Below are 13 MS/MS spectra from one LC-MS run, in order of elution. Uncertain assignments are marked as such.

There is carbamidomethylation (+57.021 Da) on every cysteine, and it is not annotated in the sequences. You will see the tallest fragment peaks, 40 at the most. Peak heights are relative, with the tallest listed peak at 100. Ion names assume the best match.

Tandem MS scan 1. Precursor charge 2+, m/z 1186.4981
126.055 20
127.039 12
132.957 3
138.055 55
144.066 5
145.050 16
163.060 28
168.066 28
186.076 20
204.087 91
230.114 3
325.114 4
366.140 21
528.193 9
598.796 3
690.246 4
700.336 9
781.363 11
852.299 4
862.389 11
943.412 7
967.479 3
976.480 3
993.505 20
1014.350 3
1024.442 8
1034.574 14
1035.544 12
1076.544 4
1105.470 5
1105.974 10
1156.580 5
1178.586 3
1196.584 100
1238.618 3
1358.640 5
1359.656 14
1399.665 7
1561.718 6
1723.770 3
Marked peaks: none made
Putative peptide: no reliable match

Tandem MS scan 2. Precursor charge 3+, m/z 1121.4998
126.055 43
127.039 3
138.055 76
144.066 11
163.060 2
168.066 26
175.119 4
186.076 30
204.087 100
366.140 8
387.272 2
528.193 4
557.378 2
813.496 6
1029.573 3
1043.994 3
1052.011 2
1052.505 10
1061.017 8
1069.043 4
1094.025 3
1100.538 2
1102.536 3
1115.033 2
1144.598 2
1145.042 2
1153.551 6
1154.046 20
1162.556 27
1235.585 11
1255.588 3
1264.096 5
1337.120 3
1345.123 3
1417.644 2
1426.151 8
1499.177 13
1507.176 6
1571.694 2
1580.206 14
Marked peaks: 175.119 [y1], 387.272 [y3], 557.378 [y5], 813.496 [y7], 1029.573 [y9], 1144.598 [y10], 138.055 [ox HexNAc fragment], 144.066 [ox HexNAc fragment], 168.066 [ox HexNAc-2H2O], 186.076 [ox HexNAc-H2O], 204.087 [ox HexNAc], 366.140 [ox HexHexNAc], 528.193 [ox Hex2HexNAc], 1061.017 [Y0²⁺], 1162.556 [Y1²⁺], 1235.585 [Y1+Fuc²⁺], 1264.096 [Y2²⁺], 1337.120 [Y2+Fuc²⁺], 1345.123 [Y3²⁺], 1426.151 [Y4²⁺], 1507.176 [Y5²⁺]
Putative peptide: QEQGEYKN[+1241.4545]DTDQQGLLVR
Confidence in the match: 90%
Taxon: Bombyx mori

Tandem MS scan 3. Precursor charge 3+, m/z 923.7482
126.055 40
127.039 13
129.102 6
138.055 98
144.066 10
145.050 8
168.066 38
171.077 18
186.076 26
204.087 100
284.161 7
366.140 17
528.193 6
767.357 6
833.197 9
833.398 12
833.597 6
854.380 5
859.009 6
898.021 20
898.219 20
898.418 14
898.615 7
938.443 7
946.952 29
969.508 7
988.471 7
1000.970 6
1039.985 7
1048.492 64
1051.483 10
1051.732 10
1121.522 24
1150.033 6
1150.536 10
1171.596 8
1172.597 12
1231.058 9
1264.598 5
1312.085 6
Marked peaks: none made
Putative peptide: unknown

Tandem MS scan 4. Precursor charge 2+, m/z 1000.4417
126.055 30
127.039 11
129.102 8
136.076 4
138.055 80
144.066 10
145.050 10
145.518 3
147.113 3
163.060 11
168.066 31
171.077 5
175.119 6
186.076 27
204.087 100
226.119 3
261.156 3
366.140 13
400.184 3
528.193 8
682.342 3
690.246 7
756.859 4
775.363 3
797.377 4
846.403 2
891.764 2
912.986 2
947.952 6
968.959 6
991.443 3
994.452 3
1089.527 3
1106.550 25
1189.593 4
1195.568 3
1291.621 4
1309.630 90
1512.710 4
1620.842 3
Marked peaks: 147.113 [y1], 261.156 [y2], 400.184 [b4], 775.363 [b7], 846.403 [b8], 129.102 [y1-H2O], 138.055 [ox HexNAc fragment], 144.066 [ox HexNAc fragment], 168.066 [ox HexNAc-2H2O], 186.076 [ox HexNAc-H2O], 204.087 [ox HexNAc], 366.140 [ox HexHexNAc], 528.193 [ox Hex2HexNAc], 756.859 [Y2²⁺], 1106.550 [Y0], 1309.630 [Y1], 1512.710 [Y2]
Putative peptide: AEQALDFAN[+892.3172]K picked at isotope +1
Confidence in the match: 90%

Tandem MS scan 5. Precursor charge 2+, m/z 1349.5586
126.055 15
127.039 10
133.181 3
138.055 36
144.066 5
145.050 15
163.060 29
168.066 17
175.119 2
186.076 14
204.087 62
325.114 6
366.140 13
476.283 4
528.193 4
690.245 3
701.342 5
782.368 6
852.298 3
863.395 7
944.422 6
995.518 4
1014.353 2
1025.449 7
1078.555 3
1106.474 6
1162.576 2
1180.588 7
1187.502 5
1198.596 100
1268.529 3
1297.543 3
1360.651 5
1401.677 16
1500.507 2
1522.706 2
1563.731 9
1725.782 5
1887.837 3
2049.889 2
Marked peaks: 175.119 [y1], 476.283 [y4], 138.055 [ox HexNAc fragment], 144.066 [ox HexNAc fragment], 168.066 [ox HexNAc-2H2O], 186.076 [ox HexNAc-H2O], 204.087 [ox HexNAc], 366.140 [ox HexHexNAc], 528.193 [ox Hex2HexNAc], 701.342 [Y2²⁺], 782.368 [Y3²⁺], 863.395 [Y4²⁺], 944.422 [Y5²⁺], 995.518 [Y0], 1198.596 [Y1], 1401.677 [Y2], 1563.731 [Y3], 1725.782 [Y4], 1887.837 [Y5]
Putative peptide: EYN[+1702.5813]ISITR
Confidence in the match: 90%
Taxon: Bombyx mori

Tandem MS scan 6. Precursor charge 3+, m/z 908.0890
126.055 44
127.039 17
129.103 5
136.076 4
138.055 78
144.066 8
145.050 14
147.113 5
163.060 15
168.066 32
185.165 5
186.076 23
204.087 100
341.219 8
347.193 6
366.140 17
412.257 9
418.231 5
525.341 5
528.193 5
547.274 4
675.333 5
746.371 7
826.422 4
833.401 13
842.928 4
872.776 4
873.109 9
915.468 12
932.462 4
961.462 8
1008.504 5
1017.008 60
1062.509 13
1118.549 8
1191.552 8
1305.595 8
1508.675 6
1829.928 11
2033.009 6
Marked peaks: 147.113 [y1], 347.193 [y3], 418.231 [y4], 547.274 [y5], 675.333 [y6], 746.371 [y7], 833.401 [y8], 961.462 [y9], 1062.509 [y10], 1191.552 [y11], 1305.595 [y12], 341.219 [b3], 412.257 [b4], 525.341 [b5], 129.103 [y1-H2O], 185.165 [a2], 138.055 [ox HexNAc fragment], 144.066 [ox HexNAc fragment], 168.066 [ox HexNAc-2H2O], 186.076 [ox HexNAc-H2O], 204.087 [ox HexNAc], 366.140 [ox HexHexNAc], 528.193 [ox Hex2HexNAc], 915.468 [Y0²⁺], 1017.008 [Y1²⁺], 1118.549 [Y2²⁺], 1829.928 [Y0], 2033.009 [Y1]
Putative peptide: VLQALN[+892.3172]ETQSAQEAAEK
Confidence in the match: 90%

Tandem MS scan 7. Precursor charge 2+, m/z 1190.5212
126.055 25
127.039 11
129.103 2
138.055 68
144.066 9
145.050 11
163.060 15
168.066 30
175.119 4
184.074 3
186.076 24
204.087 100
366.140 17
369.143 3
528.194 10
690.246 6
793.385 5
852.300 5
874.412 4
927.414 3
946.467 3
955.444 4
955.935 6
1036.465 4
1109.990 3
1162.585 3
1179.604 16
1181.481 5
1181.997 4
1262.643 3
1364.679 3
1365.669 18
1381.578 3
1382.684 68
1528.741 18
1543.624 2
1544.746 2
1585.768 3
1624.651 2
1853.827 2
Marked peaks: none made
Putative peptide: none found

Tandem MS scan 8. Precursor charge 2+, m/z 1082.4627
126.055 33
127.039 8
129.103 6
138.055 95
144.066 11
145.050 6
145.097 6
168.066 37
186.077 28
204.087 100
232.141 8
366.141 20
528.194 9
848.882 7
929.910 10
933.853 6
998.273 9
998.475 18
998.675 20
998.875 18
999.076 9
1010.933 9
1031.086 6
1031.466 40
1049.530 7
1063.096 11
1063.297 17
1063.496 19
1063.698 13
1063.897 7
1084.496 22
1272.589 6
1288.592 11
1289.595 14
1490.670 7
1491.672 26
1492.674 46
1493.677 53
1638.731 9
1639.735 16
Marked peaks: none made
Putative peptide: none found

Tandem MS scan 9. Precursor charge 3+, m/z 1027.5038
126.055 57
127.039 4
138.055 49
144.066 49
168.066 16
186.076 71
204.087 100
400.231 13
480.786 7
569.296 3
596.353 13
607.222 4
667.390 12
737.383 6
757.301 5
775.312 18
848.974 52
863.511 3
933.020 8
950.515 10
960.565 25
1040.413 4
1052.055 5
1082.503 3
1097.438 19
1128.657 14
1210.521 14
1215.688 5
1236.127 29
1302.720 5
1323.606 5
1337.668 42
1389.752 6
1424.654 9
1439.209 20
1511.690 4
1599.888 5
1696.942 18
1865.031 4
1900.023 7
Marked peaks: 400.231 [y3], 596.353 [y5], 667.390 [y6], 863.511 [y8], 960.565 [y9], 480.786 [y9²⁺], 1128.657 [y11], 1215.688 [y12], 1302.720 [y13], 1389.752 [y14], 1599.888 [y16], 1696.942 [y17], 848.974 [y17²⁺], 1865.031 [y19], 933.020 [y19²⁺], 607.222 [b6], 775.312 [b8], 1082.503 [b11], 1511.690 [b16], 757.301 [b8-H2O], 138.055 [ox HexNAc fragment], 144.066 [ox HexNAc fragment], 168.066 [ox HexNAc-2H2O], 186.076 [ox HexNAc-H2O], 204.087 [ox HexNAc], 1236.127 [Y0²⁺], 1337.668 [Y1²⁺], 569.296 [int. PPLSSS]
Putative peptide: ESSSTDPAPPLSSSPAPPVAPVPQR with O-linked sugar of composition HexNAc3 (+609.238 Da); the site is not settled
Confidence in the match: 90%

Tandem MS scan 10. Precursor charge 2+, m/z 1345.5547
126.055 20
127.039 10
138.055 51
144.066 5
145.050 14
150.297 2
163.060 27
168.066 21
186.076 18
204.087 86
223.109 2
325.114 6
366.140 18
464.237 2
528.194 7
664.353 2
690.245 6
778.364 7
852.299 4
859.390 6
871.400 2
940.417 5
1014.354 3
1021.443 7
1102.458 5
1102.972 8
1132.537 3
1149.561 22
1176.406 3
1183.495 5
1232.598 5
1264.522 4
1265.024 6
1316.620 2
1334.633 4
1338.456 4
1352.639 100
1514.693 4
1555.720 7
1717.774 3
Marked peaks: none made
Putative peptide: none found

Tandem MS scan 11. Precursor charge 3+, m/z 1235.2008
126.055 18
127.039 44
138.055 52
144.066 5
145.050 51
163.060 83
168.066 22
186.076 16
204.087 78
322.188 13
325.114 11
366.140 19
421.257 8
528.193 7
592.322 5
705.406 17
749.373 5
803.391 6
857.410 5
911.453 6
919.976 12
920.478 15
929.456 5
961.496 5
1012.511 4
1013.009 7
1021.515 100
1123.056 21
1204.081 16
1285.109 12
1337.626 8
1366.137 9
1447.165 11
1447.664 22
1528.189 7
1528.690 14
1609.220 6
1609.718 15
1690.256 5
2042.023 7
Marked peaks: 322.188 [b3], 421.257 [b4], 592.322 [b6], 705.406 [b7], 138.055 [ox HexNAc fragment], 144.066 [ox HexNAc fragment], 168.066 [ox HexNAc-2H2O], 186.076 [ox HexNAc-H2O], 204.087 [ox HexNAc], 366.140 [ox HexHexNAc], 528.193 [ox Hex2HexNAc], 919.976 [Y0²⁺], 1021.515 [Y1²⁺], 1123.056 [Y2²⁺], 1204.081 [Y3²⁺], 1285.109 [Y4²⁺], 1366.137 [Y5²⁺], 2042.023 [Y1], 920.478 [Y0²⁺ M+1]
Putative peptide: AIHVGNLPFNN[+1864.6342]GTEVEK
Confidence in the match: 90%
Taxon: Bombyx mori

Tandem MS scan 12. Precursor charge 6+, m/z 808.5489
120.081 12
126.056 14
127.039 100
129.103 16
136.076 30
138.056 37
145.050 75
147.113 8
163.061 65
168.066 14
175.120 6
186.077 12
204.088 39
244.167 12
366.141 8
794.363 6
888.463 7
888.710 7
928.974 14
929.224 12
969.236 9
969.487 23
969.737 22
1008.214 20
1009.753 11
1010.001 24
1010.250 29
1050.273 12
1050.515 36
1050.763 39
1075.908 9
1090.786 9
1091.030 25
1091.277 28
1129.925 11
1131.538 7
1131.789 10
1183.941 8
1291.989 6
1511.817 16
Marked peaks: none made
Putative peptide: unassigned

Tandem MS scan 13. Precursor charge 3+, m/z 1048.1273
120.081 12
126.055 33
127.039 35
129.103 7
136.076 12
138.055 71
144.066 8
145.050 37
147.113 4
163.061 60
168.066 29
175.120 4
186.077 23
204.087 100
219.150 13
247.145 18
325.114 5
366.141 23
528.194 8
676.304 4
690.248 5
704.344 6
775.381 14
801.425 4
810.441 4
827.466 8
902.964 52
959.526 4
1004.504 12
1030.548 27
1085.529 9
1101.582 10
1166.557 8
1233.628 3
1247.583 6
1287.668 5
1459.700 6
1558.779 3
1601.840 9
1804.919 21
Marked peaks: 147.113 [y1], 827.466 [y7], 247.145 [b2], 704.344 [b6], 775.381 [b7], 129.103 [y1-H2O], 810.441 [y7-NH3], 219.150 [a2], 138.055 [ox HexNAc fragment], 144.066 [ox HexNAc fragment], 168.066 [ox HexNAc-2H2O], 186.077 [ox HexNAc-H2O], 204.087 [ox HexNAc], 366.141 [ox HexHexNAc], 528.194 [ox Hex2HexNAc], 801.425 [Y0²⁺], 902.964 [Y1²⁺], 1004.504 [Y2²⁺], 1085.529 [Y3²⁺], 1166.557 [Y4²⁺], 1247.583 [Y5²⁺], 1601.840 [Y0], 1804.919 [Y1], 120.081 [immonium F]
Putative peptide: VFVGDWAPEVLQN[+1540.5285]K
Confidence in the match: 90%

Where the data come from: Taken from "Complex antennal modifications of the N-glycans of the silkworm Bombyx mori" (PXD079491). In terms of species, the sample is from Bombyx mori. Recorded for this sample: extract: HILIC glycopeptide enrichment, trypsin in-solution digest. The sample was digested using trypsin. Run on Q Exactive HF, fragmented with HCD.